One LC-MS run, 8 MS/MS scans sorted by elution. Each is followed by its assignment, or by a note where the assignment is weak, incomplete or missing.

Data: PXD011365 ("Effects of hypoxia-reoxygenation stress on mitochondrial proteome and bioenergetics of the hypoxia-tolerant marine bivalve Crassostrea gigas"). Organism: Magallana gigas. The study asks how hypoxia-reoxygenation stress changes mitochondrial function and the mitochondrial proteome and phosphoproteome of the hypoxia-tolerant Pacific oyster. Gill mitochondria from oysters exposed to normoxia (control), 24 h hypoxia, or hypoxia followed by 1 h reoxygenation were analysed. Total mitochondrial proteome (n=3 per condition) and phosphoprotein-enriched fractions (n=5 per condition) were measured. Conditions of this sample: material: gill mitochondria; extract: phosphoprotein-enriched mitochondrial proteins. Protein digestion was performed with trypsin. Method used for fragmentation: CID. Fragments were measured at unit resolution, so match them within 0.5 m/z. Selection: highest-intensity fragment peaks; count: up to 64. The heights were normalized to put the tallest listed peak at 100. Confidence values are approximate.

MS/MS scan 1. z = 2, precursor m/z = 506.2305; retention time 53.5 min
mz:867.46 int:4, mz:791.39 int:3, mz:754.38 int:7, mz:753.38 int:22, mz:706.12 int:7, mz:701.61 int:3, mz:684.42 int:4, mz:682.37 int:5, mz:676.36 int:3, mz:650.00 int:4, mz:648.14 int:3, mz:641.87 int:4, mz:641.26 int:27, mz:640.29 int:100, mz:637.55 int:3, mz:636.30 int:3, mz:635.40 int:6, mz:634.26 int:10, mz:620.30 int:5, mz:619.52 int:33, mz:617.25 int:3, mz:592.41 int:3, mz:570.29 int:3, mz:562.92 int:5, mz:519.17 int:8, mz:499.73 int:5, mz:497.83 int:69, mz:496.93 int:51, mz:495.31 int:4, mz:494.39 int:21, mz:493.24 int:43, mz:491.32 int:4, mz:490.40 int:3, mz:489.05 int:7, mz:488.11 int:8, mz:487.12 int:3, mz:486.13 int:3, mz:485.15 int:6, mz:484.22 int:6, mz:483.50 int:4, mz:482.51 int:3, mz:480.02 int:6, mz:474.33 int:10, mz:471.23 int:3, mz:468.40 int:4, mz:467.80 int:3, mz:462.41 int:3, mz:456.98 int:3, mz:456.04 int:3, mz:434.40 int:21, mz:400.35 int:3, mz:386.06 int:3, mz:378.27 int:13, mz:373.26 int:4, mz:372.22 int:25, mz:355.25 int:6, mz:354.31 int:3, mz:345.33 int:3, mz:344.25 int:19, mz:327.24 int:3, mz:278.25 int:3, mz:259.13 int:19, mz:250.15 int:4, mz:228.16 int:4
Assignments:
378.27  y3
493.24  y4
640.29  y5
753.38  y6
867.46  y7
434.40  y7++
259.13  b3
372.22  b4
634.26  b6
355.25  b4-NH3
617.25  b6-NH3
791.39  b7-NH3
344.25  a4
491.32  a5
496.93  precursor-H2O++
373.26  b4 13C
641.26  y5 13C
754.38  y6 13C
Rank 1: SGNLFDC[Propionamide]GK
Confidence: moderate

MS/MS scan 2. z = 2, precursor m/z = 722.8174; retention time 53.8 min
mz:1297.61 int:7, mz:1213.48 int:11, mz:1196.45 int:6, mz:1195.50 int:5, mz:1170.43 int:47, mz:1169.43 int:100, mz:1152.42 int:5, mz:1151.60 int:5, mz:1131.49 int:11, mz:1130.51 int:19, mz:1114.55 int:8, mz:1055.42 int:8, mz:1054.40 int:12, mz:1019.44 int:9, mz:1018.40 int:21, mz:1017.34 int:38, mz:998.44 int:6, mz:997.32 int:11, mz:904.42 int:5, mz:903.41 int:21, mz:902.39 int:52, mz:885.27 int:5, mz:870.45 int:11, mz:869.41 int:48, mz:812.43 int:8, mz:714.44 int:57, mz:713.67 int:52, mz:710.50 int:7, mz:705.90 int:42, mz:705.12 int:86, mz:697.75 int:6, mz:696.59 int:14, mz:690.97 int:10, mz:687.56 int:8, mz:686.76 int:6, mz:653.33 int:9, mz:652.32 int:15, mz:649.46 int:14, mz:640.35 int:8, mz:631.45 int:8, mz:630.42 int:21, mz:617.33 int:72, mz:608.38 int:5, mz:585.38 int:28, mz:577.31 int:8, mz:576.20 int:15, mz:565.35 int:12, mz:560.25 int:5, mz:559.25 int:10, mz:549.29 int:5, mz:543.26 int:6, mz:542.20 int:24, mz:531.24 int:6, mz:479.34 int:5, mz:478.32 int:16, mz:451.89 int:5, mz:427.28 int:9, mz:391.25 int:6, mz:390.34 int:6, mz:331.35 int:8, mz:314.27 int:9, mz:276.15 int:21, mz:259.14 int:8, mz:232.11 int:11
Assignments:
232.11  y2
331.35  y3
478.32  y4
565.35  y5
652.32  y6
812.43  y7
869.41  y8
997.32  y9
1054.40  y10
1169.43  y11
585.38  y11++
1297.61  y12
649.46  y12++
276.15  b2
391.25  b3
576.20  b5
1114.55  b10
1213.48  b11
314.27  y3-NH3
1151.60  y11-H2O
259.14  b2-NH3
559.25  b5-NH3
1195.50  b11-H2O
1196.45  b11-NH3
713.67  precursor-H2O++
479.34  y4 13C
560.25  b5-NH3 13C
870.45  y8 13C
998.44  y9 13C
1055.42  y10 13C
1170.43  y11 13C
Rank 1: FQN[Deamidated]GQGC[Carbamidomethyl]SSFVGR
Confidence: strong

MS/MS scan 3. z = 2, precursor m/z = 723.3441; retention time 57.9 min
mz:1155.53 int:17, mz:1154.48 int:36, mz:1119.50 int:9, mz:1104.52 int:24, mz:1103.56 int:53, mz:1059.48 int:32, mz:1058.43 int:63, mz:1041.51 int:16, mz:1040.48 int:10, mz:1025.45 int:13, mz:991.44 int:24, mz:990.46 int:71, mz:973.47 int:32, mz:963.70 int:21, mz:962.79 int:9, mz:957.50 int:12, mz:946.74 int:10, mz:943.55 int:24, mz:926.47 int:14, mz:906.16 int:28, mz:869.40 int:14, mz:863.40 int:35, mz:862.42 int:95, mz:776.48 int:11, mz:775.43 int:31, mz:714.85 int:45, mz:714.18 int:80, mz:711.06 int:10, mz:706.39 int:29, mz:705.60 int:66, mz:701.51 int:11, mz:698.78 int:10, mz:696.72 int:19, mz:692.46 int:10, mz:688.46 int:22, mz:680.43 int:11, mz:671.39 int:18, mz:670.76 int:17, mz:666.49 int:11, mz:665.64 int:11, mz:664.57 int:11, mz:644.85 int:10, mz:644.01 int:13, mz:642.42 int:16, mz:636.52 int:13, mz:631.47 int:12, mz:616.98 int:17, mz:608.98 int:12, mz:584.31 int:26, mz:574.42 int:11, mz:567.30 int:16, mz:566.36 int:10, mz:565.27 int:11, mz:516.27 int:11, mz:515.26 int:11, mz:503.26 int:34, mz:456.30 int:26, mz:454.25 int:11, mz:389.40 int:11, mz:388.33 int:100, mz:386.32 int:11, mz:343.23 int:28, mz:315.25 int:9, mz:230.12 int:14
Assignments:
503.26  y5
574.42  y6
688.46  y7
775.43  y8
862.42  y9
990.46  y10
1103.56  y11
608.98  y12++
230.12  b2
343.23  b3
456.30  b4
584.31  b5
671.39  b6
943.55  b9
1058.43  b10
973.47  y10-NH3
567.30  b5-NH3
926.47  b9-NH3
1040.48  b10-H2O
1041.51  b10-NH3
315.25  a3
388.33  y4 or y8++
714.18  precursor-H2O++
776.48  y8 13C
863.40  y9 13C
991.44  y10 13C
1059.48  b10 13C
1104.52  y11 13C
Rank 1: N[Deamidated]NILQSSNADPSGK
Confidence: weak
Other candidates: NN[Deamidated]ILQSSNADPSGK (weak)

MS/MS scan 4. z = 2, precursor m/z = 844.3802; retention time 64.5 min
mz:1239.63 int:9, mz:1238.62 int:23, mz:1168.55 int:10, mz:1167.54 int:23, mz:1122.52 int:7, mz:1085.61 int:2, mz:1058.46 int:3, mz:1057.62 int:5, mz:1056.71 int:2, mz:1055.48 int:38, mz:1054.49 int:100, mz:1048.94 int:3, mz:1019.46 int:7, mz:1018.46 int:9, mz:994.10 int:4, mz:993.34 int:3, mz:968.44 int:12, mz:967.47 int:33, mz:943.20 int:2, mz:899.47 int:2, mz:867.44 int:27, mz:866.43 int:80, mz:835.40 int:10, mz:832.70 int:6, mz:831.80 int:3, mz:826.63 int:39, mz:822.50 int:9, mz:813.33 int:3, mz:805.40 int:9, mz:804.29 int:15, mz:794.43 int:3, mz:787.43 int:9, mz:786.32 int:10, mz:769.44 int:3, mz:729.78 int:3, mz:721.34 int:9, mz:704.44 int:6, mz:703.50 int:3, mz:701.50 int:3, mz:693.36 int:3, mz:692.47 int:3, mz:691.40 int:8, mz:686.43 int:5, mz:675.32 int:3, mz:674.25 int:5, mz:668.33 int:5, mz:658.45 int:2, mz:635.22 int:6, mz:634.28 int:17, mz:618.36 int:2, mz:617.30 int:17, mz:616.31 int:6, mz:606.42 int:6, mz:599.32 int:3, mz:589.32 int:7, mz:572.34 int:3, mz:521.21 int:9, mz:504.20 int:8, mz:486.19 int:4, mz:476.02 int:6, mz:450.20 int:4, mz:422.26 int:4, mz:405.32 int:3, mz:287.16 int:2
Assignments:
668.33  y5
769.44  y6
866.43  y7
967.47  y8
1054.49  y9
1167.54  y10
1238.62  y11
701.50  y12++
287.16  b3
450.20  b4
521.21  b5
634.28  b6
721.34  b7
822.50  b8
504.20  b5-NH3
616.31  b6-H2O
617.30  b6-NH3
804.29  b8-H2O
422.26  a4
693.36  a7
794.43  a8
835.40  precursor-H2O++
618.36  b6-NH3 13C
635.22  b6 13C
867.44  y7 13C
968.44  y8 13C
1055.48  y9 13C
1168.55  y10 13C
1239.63  y11 13C
Rank 1: NN[Deamidated]GYAISTPTSDQYR
Confidence: strong

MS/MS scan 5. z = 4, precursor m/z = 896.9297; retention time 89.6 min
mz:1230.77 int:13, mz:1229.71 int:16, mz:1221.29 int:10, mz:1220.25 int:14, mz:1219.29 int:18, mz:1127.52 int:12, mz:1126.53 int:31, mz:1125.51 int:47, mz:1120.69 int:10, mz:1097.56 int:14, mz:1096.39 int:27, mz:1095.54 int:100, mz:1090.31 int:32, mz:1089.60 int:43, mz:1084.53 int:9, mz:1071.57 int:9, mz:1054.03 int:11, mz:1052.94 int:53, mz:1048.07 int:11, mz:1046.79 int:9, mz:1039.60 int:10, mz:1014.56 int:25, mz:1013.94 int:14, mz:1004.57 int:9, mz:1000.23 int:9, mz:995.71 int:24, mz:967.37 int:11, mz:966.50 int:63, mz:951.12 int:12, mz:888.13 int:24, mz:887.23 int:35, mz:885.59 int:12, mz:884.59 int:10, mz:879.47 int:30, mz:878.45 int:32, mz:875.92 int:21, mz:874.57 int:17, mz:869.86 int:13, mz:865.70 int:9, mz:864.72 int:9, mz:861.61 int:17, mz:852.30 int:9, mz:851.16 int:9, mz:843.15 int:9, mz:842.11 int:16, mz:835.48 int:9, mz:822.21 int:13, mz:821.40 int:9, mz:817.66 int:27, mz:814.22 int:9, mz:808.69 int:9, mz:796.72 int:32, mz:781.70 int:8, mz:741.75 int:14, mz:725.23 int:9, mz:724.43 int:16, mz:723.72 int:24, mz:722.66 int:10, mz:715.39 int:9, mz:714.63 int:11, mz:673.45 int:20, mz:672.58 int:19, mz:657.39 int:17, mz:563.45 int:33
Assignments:
657.39  y5
1125.51  y10
563.45  y10++
966.50  y27+++
1052.94  y30+++
1095.54  y31+++
951.12  b18++
1120.69  b21++
1229.71  b23++
1126.53  y10 13C
Rank 1: WIQDGSPSNSGTSVKLENPNQFAPQGADPHEFK via the M+2 peak
Confidence: strong

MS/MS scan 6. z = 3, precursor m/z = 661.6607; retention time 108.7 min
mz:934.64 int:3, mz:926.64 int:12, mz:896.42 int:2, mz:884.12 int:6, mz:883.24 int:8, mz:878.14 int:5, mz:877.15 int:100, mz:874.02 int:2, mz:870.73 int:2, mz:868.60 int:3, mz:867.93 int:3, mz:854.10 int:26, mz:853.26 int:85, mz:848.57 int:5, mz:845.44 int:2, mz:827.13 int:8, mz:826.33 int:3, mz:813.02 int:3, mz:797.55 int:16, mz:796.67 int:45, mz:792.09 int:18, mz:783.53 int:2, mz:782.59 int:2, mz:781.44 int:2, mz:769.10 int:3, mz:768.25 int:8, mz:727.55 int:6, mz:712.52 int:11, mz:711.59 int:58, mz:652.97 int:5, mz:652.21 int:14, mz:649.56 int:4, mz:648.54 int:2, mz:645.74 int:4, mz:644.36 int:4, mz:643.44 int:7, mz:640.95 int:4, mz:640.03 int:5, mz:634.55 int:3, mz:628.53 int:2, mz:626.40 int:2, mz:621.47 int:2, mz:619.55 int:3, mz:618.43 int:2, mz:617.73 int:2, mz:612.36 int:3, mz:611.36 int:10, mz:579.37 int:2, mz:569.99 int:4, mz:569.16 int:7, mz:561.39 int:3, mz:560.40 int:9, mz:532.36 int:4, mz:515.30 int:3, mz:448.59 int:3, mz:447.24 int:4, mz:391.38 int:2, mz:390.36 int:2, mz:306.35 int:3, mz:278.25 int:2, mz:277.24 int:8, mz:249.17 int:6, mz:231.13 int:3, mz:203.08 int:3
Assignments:
611.36  y5
781.44  y7
896.42  y8
848.57  y15++
877.15  y16++
926.64  y17++
231.13  b2
845.44  b8
203.08  a2
792.09  y14++ or b15-H2O++
612.36  y5 13C
Rank 1: MVGLEDTVLEN[Deamidated]GIPMHAR
Confidence: strong

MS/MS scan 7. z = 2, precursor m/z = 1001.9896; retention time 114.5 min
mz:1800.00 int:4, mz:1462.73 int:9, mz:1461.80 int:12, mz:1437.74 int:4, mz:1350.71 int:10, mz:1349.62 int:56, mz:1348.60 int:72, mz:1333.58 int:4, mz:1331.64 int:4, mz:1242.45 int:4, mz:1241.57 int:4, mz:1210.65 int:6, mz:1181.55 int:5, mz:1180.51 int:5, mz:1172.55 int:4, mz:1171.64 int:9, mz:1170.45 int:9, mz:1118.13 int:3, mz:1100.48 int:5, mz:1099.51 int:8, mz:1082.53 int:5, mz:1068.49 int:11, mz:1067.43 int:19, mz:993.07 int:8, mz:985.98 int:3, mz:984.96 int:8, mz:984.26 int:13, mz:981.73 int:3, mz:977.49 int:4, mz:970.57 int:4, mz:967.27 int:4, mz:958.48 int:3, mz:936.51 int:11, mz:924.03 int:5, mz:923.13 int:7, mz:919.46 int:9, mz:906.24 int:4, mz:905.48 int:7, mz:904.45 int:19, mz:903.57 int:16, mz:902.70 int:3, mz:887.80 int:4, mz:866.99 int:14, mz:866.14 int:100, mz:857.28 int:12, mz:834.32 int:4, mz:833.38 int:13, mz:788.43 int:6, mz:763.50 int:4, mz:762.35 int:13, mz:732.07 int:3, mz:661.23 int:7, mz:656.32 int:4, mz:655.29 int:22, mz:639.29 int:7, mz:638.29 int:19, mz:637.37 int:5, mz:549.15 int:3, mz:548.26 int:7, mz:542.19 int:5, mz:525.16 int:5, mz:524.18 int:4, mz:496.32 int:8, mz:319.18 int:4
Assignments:
319.18  y3
548.26  y5
661.23  y6
762.35  y7
833.38  y8
904.45  y9
1067.43  y10
1180.51  y11
1348.60  y13
1461.80  y14
866.14  y17++
923.13  y18++
542.19  b6
655.29  b7
936.51  b10
1099.51  b11
1170.45  b12
1241.57  b13
1331.64  y13-NH3
524.18  b6-H2O
525.16  b6-NH3
637.37  b7-H2O
638.29  b7-NH3
919.46  b10-NH3
1082.53  b11-NH3
1437.74  b15-H2O
993.07  precursor-H2O++
549.15  y5 13C
639.29  b7-NH3 13C
656.32  b7 13C
763.50  y7 13C
834.32  y8 13C
905.48  y9 13C
1068.49  y10 13C
1100.48  b11 13C
1349.62  y13 13C
1462.73  y14 13C
Rank 1: TGNPGDLPALYAATINDN[Deamidated]GK
Confidence: strong

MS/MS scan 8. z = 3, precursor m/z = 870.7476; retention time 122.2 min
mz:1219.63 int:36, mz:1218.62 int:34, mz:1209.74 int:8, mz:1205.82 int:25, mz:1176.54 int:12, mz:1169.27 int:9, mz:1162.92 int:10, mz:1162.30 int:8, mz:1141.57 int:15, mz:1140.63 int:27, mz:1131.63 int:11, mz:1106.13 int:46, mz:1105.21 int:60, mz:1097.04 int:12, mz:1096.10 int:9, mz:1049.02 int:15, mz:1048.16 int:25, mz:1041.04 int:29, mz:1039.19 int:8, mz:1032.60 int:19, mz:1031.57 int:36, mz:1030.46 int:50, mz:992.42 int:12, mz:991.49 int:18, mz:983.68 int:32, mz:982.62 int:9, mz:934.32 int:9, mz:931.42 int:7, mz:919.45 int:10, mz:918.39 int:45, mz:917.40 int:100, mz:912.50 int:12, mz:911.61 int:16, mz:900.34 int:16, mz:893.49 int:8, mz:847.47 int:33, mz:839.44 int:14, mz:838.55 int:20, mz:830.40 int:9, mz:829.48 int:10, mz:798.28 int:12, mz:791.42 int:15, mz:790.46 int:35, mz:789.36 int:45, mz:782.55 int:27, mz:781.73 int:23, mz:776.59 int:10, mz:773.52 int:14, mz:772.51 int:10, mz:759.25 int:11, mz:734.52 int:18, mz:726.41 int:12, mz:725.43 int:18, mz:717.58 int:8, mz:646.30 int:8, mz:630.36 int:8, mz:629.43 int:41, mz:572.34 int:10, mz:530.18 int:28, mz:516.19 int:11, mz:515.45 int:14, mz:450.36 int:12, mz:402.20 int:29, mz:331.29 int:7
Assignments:
331.29  y3
402.20  y4
530.18  y5
629.43  y6
789.36  y7
917.40  y8
1030.46  y9
572.34  y10++
983.68  y17++
1048.16  y18++
1162.30  y20++
1205.82  y21++
516.19  b5
934.32  b8
1176.54  b10
734.52  b13++
847.47  b15++
911.61  b16++
991.49  b17++
1041.04  b18++
1105.21  b19++
1140.63  b20++
1169.27  b21++
1218.62  b22++
900.34  y8-NH3
1039.19  y18-H2O++
725.43  b13-H2O++
1096.10  b19-H2O++
1131.63  b20-H2O++
1209.74  b22-H2O++
781.73  y14++ or b14-H2O++
630.36  y6 13C
918.39  y8 13C
1031.57  y9 13C
Rank 1: AESIDEC[Propionamide]DNKFGSILQC[Carbamidomethyl]VQAGVR
Confidence: moderate